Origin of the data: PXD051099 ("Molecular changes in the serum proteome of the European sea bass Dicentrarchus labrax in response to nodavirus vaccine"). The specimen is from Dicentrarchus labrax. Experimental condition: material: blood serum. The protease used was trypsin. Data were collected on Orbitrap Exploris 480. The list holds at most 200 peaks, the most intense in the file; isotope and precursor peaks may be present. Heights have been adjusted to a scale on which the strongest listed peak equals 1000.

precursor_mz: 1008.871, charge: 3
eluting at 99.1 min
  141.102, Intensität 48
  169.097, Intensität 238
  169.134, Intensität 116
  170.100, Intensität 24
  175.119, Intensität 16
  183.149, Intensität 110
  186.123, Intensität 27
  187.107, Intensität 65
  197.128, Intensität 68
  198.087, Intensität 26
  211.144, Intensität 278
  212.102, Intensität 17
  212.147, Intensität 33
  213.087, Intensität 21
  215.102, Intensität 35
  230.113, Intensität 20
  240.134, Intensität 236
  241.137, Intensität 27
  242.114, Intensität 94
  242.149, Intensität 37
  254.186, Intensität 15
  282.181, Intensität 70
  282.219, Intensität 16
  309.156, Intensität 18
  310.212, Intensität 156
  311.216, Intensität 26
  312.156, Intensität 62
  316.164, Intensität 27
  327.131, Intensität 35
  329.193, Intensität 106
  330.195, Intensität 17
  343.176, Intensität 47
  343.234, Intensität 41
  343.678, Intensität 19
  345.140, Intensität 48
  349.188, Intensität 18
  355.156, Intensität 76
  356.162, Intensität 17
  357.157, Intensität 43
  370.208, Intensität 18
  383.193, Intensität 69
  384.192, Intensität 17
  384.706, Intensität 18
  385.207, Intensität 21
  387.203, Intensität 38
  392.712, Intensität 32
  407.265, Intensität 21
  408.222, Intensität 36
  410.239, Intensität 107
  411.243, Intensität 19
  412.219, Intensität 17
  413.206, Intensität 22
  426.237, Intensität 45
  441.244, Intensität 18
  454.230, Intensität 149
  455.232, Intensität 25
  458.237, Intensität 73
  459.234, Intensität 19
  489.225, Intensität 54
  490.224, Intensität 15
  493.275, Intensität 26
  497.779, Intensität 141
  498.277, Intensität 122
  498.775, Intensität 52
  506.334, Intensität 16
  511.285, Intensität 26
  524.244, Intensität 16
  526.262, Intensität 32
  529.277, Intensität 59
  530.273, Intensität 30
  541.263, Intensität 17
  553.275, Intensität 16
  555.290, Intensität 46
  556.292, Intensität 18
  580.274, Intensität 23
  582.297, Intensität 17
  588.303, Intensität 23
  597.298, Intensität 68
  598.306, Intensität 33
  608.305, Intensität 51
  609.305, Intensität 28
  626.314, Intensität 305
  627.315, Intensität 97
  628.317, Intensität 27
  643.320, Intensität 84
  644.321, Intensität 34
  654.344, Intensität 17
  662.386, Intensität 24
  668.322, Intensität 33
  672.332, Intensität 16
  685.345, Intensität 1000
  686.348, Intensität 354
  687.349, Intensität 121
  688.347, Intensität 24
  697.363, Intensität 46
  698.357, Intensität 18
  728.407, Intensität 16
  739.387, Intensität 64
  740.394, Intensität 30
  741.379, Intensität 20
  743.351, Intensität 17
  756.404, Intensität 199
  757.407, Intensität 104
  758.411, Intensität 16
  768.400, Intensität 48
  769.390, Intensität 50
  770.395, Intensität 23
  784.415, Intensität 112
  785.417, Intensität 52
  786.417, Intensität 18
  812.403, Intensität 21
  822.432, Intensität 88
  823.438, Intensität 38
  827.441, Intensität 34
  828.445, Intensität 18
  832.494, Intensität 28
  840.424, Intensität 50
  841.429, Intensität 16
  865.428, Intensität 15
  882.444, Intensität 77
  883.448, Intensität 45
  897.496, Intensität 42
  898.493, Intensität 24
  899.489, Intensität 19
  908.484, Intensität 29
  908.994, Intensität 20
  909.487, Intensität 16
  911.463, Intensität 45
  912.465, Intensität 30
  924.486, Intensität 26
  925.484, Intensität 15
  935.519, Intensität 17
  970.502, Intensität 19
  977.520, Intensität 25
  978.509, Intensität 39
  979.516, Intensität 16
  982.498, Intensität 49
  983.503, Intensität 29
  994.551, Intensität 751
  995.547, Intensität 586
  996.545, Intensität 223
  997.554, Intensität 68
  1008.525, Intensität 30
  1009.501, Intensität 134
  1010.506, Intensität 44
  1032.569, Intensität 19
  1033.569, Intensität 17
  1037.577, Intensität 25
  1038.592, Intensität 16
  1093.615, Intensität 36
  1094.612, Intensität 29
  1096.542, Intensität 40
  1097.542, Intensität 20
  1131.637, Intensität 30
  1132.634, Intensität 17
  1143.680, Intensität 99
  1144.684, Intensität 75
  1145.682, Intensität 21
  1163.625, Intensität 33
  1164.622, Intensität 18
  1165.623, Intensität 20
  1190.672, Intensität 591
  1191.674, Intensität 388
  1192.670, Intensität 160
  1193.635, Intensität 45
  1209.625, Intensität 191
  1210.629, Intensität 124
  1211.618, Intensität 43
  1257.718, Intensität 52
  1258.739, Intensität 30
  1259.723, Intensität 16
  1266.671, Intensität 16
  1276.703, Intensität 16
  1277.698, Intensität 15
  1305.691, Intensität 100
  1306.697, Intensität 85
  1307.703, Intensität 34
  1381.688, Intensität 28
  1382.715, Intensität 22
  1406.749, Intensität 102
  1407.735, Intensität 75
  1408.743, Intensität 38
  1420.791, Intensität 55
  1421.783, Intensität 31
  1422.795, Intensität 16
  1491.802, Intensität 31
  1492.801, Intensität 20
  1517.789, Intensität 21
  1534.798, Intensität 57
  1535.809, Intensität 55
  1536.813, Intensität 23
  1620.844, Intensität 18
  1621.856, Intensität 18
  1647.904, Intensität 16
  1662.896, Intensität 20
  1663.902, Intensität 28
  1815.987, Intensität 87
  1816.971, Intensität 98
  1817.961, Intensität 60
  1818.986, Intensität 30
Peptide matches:
1. DVPAAPAFAAANIPAIQTDPVPLVPVC(+57.02)PGR [confident]
Bond coverage: 23 of 29
Ions assigned: 175.119 y1 +R, 329.193 y3 +PG, 489.225 y4 +C(+57.02), 685.345 y6 +PV, 343.176 y6++, 784.415 y7 +V, 392.712 y7++, 897.496 y8 +L, 994.551 y9 +P, 497.779 y9++, 1093.615 y10 +V, 1190.672 y11 +P, 1305.691 y12 +D, 1406.749 y13 +T, 1534.798 y14 +Q, 1647.904 y15 +I, 1815.987 y17 +PA, 908.484 y17++, 215.102 b2 +DV, 312.156 b3 +P, 383.193 b4 +A, 454.230 b5 +A, 769.390 b8 +PAF, 840.424 b9 +A, 911.463 b10 +A, 982.498 b11 +A, 1096.542 b12 +N, 1209.625 b13 +I, 668.322 y6-NH3, 977.520 y9-NH3, 1517.789 y14-NH3, 1193.635 y23-NH3++, 187.107 a2, 426.237 a5, 141.102 PA-CO internal, 169.097 PA internal, 169.134 VP-CO internal, 183.149 IP-CO internal, 197.128 VP internal, 211.144 IP internal, 212.102 QT-H2O internal, 213.087 DP internal, 230.113 QT internal, 240.134 PAA internal, 242.149 IQ internal, 282.181 IPA internal, 310.212 VPL internal, 316.164 PAF internal, 327.131 QTD-H2O internal, 345.140 QTD internal, 357.157 PVC(+57.02) internal, 370.208 AANI internal, 387.203 APAF internal, 407.265 PVPL internal, 408.222 PAAPA internal, 410.239 PAIQ internal, 413.206 TDPV internal, 458.237 PAFAA internal, 506.334 PVPLV internal, 511.285 PAIQT internal, 529.277 PAFAAA internal, 555.290 PAAPAF internal, 626.314 PAIQTD internal, 170.100 PA internal isotope, 212.147 IP internal isotope, 241.137 PAA internal isotope, 311.216 VPL internal isotope, 330.195 y3 isotope, 343.678 y6++ isotope, 411.243 PAIQ internal isotope, 455.232 b5 isotope, 490.224 y4 isotope, 498.277 y9++ isotope, 498.775 y9++ 2nd isotope, 556.292 PAAPAF internal isotope, 627.315 PAIQTD internal isotope, 628.317 PAIQTD internal 2nd isotope, 686.348 y6 isotope, 687.349 y6 2nd isotope, 688.347 y6 3rd isotope, 770.395 b8 isotope, 785.417 y7 isotope, 786.417 y7 2nd isotope, 841.429 b9 isotope, 898.493 y8 isotope, 899.489 y8 2nd isotope, 908.994 y17++ isotope, 912.465 b10 isotope, 983.503 b11 isotope, 995.547 y9 isotope, 996.545 y9 2nd isotope, 997.554 y9 3rd isotope, 1094.612 y10 isotope, 1097.542 b12 isotope, 1191.674 y11 isotope, 1192.670 y11 2nd isotope, 1210.629 b13 isotope, 1306.697 y12 isotope, 1307.703 y12 2nd isotope, 1535.809 y14 isotope, 1536.813 y14 2nd isotope